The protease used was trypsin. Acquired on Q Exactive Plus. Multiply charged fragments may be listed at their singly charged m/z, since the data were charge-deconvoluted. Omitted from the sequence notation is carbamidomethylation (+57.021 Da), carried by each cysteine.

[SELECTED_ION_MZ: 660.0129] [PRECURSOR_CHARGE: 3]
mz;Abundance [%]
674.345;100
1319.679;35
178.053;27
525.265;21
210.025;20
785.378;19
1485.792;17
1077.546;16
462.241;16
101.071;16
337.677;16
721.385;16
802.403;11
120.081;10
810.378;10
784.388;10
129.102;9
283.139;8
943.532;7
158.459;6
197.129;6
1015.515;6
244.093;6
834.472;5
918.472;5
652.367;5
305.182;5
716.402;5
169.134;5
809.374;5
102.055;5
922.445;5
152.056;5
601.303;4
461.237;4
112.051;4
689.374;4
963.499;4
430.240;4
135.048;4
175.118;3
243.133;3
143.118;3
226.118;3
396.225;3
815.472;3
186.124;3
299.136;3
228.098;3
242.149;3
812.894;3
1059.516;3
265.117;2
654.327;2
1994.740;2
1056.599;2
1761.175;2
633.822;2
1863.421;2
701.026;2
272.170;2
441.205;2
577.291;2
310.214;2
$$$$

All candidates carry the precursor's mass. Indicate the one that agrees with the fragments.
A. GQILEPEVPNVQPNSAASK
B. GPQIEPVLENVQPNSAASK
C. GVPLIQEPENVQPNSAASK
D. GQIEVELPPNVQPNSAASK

Option B, GPQIEPVLENVQPNSAASK.

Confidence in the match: 99%
Ions assigned: y3+ (305.182), y6+ (577.291), y7+ (674.345), y7++ (337.677), y8+ (802.403), y10+ (1015.515), b3+ (283.139), b4+ (396.225), b5+ (525.265), b7+ (721.385), b8+ (834.472), b10+ (1077.546), y1-H2O+ (129.102), y8-H2O+ (784.388), y8-NH3+ (785.378), PV-CO internal (169.134), PV internal (197.129), PQ internal (226.118), QI internal (242.149), IE internal (243.133), EN internal (244.093), PNS internal (299.136), PVL internal (310.214), PNSAA internal (441.205), PVLENV internal (652.367), immonium Q (101.071), immonium E (102.055)